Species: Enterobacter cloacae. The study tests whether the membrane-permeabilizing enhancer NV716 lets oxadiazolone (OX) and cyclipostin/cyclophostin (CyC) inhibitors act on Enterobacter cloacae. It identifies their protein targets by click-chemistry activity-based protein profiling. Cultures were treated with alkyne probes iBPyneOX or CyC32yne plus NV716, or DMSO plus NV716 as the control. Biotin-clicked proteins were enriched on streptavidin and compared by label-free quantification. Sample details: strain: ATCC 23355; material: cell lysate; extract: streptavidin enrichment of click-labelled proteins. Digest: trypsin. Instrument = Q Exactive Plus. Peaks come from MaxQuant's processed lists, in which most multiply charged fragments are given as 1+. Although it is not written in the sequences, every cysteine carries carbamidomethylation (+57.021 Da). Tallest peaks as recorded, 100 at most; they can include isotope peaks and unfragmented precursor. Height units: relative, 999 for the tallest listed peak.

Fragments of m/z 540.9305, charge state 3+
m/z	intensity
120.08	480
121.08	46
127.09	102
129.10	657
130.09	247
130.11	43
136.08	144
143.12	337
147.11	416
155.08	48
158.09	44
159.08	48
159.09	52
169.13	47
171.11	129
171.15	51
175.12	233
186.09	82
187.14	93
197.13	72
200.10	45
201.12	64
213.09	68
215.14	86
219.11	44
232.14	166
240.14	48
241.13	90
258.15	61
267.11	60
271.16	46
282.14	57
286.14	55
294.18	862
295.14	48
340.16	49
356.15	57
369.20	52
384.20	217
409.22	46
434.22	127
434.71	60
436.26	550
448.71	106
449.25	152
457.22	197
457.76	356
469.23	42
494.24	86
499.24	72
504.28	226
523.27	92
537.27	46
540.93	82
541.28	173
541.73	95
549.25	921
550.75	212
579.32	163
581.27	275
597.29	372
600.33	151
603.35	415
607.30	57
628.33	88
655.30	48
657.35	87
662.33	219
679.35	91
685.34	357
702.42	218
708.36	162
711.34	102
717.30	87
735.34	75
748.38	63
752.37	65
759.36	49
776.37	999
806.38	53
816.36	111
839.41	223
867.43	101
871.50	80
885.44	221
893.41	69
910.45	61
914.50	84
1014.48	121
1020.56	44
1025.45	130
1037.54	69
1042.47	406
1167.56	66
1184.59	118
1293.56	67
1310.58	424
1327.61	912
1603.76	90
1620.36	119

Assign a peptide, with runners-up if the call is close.
#1 RNYDLNHEGIDFK, 0.99

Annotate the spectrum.
imm F at 120.08, imm F 13C at 121.08, y1-H2O at 129.10, y1-NH3 at 130.09, y1-H2O 13C at 130.11, imm Y at 136.08, internal GI-CO at 143.12, y1 at 147.11, internal GI at 171.11, internal HE at 267.11, internal GID at 286.14, y2 at 294.18, b3 at 434.22, b7-NH3++ at 448.71, b7++ at 457.22, internal LNHE at 494.24, y4-H2O at 504.28, prec+++ at 540.93, b4 at 549.25, y5 at 579.32, b11-H2O++ at 655.30, b5 at 662.33, y6 at 708.36, b6 at 776.37, a8 at 1014.48, b8-NH3 at 1025.45, b8 at 1042.47, b11-NH3 at 1310.58, b11 at 1327.61

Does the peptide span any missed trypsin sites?
1 missed, following R1.